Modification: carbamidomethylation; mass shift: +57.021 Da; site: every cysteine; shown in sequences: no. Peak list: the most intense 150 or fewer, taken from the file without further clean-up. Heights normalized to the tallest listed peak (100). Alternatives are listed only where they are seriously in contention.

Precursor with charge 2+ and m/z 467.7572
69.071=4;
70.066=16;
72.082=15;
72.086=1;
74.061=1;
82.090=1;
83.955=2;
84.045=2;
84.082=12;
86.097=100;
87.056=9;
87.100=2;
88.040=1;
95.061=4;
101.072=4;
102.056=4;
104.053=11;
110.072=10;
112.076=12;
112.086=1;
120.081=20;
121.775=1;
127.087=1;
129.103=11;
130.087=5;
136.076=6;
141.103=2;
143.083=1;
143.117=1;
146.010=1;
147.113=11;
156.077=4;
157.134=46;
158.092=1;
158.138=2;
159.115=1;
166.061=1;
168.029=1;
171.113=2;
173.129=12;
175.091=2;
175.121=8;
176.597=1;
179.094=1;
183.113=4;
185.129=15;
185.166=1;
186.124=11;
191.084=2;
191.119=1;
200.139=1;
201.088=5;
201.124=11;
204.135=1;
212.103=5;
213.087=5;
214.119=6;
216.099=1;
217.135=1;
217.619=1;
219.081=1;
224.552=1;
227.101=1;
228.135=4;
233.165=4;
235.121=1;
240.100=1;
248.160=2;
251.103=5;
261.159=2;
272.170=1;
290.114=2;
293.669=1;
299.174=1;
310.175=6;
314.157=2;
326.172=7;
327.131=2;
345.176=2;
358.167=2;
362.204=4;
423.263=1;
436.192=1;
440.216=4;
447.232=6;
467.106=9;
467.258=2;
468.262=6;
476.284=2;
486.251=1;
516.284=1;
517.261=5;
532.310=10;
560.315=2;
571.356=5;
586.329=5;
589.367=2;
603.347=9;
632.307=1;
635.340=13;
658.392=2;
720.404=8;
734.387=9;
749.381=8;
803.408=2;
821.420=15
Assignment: ISMAGLNTK
Confidence in the match: 99%
Alternative assignments: nothing close
Molecular formula: C39H71N11O13S
Precursor mass error: +4.8 ppm
Explained intensity: 40%
Bond coverage: 7 of 8
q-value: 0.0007
Observed mass: 933.500 Da
Fragment ions: 86.097 = Imm-L/I; 821.420 = y8; 173.129 = a2; 84.082 = Imm-K-17; 104.053 = Imm-M; 129.103 = y1-18; 201.124 = b2; 147.113 = y1; 532.310 = y5; 603.347 = y6; 734.387 = y7; 87.056 = Imm-N; 130.087 = y1-17; 362.204 = y3; 183.113 = b2-18; 87.100 = Imm-L/I isotope; 248.160 = y2; 345.176 = y3-17; 314.157 = b3-18; 803.408 = y8-18; 74.061 = Imm-T

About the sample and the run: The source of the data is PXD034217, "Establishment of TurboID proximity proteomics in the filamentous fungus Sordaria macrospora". Sample organism: Sordaria macrospora. Sample conditions: material: mycelium; medium: Sordaria Westergaard's medium with 50 nM biotin and 40 mg/L arginine; time: 4 days growth; treatment: biotin boost 10 µM, 30 min; extract: biotin affinity purification (Strep-Tactin). The sample was digested using trypsin. Acquisition instrument: Q Exactive HF. Note that fragments of known charge are reported as if singly charged.